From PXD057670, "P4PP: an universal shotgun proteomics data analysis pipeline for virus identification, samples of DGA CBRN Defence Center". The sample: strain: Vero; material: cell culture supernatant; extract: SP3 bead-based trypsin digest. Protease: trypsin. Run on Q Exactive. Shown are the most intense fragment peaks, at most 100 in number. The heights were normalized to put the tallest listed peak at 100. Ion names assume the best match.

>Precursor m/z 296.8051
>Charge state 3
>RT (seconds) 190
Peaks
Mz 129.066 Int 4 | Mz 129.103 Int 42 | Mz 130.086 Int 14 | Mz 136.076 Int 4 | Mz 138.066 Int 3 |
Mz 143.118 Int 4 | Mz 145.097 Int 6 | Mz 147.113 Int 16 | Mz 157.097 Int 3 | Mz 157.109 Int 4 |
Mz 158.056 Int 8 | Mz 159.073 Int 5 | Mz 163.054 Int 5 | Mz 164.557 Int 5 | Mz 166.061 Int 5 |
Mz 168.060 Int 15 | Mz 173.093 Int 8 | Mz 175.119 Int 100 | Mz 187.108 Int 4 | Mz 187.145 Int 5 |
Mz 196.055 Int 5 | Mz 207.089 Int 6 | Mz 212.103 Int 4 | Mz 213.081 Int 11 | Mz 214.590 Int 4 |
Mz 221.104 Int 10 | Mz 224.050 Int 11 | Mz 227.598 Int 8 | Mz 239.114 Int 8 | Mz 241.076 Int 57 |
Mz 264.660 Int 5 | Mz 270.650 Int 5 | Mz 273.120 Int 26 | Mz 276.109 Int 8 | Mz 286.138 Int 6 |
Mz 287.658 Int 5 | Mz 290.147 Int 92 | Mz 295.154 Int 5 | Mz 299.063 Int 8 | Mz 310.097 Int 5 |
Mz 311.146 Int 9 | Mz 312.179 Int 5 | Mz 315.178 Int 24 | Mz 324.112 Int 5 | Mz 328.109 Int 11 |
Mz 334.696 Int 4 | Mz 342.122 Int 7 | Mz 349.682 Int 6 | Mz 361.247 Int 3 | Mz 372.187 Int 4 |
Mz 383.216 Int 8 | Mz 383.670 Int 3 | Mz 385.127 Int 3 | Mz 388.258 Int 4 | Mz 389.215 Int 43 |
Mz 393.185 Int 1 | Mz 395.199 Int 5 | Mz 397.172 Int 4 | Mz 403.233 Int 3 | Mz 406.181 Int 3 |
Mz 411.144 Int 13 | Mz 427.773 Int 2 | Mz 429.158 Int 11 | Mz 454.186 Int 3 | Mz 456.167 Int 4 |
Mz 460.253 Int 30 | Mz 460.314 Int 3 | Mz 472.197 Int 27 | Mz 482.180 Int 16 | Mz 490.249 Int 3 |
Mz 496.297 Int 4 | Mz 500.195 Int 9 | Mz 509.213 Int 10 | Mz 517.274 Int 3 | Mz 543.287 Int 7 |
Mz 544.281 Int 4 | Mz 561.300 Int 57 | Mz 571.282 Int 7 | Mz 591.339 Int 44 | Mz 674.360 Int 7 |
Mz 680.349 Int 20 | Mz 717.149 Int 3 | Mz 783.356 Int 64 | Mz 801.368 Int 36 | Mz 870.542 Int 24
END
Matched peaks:
ion	m/z
y1	175.119
y2	290.147
y3	389.215
y4	460.253
y5	561.300
y6++	349.682
y7	801.368
b3	328.109
b3++	164.557
b4	429.158
b5	500.195
y1-H2O	157.109
y2-NH3	273.120
y3-NH3	372.187
y5-H2O	543.287
y5-NH3	544.281
y6-H2O	680.349
y7-H2O	783.356
b3-H2O	310.097
b4-H2O	411.144
b5-H2O	482.180
a2	163.054
a5	472.197
internal TA-CO	145.097
internal TA	173.093
internal CH-CO	213.081
internal HT-H2O	221.104
internal HT	239.114
internal CH	241.076
internal CHT-H2O	324.112
internal CHT	342.122
Peptide candidates:
#1 SCHTAVDR (0.99)
Molecular formula: C34H57N13O13S
Precursor neutral mass: 887.393 Da
Order taken from the database: none